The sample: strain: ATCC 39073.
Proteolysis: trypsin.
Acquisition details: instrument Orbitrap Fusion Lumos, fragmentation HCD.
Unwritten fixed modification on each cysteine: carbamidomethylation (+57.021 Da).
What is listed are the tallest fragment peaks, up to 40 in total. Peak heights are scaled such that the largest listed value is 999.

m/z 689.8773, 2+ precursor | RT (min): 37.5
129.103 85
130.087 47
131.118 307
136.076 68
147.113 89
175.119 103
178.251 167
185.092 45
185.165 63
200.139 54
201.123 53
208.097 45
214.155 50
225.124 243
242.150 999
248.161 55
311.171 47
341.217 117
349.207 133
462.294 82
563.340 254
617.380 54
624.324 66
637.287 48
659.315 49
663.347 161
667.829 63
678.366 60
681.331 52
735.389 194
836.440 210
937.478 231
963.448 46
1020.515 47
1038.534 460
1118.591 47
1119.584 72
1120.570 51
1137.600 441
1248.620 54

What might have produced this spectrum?
* LQVTTTGDTLTTK (0.99)

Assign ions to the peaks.
y1-H2O = 129.103, y1-NH3 = 130.087, y1 = 147.113, internal VT = 201.123, a2 = 214.155, b2-NH3 = 225.124, b2 = 242.150, y2 = 248.161, b3 = 341.217, y3 = 349.207, y4 = 462.294, y5 = 563.340, y12-H2O^2+ = 624.324, y6 = 678.366, y7 = 735.389, y8 = 836.440, y9 = 937.478, y10-H2O = 1020.515, y10 = 1038.534, y11-H2O = 1119.584, y11-NH3 = 1120.570, y11 = 1137.600, y12-NH3 = 1248.620